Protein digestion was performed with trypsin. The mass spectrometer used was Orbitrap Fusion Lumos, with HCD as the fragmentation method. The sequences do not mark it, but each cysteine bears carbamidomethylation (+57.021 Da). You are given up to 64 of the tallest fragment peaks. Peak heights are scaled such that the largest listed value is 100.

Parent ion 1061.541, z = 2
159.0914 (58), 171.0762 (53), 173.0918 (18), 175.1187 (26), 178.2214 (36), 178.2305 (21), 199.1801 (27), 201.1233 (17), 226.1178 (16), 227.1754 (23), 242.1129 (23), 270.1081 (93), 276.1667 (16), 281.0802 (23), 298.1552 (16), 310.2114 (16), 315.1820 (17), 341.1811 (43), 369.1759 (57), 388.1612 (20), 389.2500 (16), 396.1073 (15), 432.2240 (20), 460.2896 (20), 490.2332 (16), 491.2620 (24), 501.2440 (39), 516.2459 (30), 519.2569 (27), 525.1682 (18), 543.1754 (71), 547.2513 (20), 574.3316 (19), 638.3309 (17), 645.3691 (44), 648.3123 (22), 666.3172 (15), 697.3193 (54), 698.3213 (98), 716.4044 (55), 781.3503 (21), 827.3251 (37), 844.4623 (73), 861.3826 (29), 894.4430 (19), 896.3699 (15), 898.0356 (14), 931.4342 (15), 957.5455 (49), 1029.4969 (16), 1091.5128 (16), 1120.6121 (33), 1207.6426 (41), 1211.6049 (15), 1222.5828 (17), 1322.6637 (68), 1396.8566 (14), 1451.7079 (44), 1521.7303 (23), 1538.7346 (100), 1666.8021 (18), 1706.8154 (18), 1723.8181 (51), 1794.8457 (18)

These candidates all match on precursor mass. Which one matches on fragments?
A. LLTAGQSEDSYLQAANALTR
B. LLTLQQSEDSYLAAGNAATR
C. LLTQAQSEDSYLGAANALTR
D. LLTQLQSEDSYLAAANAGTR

Best fit: A
Totals of matched b and y ions: 18 for A, 5 for B, 10 for C and 6 for D.

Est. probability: 99%
What each peak is: 175.1187 y_1, 199.1801 a_2, 227.1754 b_2, 276.1667 y_2, 310.2114 b_3-H2O, 389.2500 y_3, 460.2896 y_4, 574.3316 y_5, 645.3691 y_6, 716.4044 y_7, 844.4623 y_8, 957.5455 y_9, 1120.6121 y_10, 1207.6426 y_11, 1322.6637 y_12, 1451.7079 y_13, 1521.7303 y_14-NH3, 1538.7346 y_14, 1666.8021 y_15, 1706.8154 y_16-NH3, 1723.8181 y_16, 1794.8457 y_17